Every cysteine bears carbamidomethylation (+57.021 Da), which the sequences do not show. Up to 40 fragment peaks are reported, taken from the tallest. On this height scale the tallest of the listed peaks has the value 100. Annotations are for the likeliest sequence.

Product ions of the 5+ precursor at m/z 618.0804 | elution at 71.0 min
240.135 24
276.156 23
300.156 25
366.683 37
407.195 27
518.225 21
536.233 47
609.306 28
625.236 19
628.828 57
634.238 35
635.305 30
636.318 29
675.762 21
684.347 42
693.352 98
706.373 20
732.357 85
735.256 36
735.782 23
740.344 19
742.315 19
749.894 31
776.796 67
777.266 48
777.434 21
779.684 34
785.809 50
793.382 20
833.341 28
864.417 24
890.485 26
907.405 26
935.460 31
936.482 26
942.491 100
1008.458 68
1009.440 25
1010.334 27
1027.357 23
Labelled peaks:
276.156  y2
300.156  int(LEG)
366.683  y6^2
407.195  y3
518.225  y4-H2O
536.233  y4
628.828  y11^2
634.238  b11-H2O^2
635.305  y5
684.347  y12-H2O^2
693.352  y12^2
732.357  y6
749.894  y13^2
785.809  b14-H2O^2
942.491  y8
1010.334  b9-H2O
Call: ESGDHEEEDKEMATLEGEKPLPVEMEK (fairly high)
Formula: C128H204N32O52S2; Measured neutral mass: 3085.366 Da

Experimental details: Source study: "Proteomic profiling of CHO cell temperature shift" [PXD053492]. The sample was taken from Cricetulus griseus. Recorded for this sample: strain: CHO-K1 (monoclonal antibody producing); material: cells; medium: SFM-II; treatment: 37 °C (no shift). Proteolysis was carried out with trypsin. Fragmentation by HCD; spectra measured on Orbitrap Eclipse.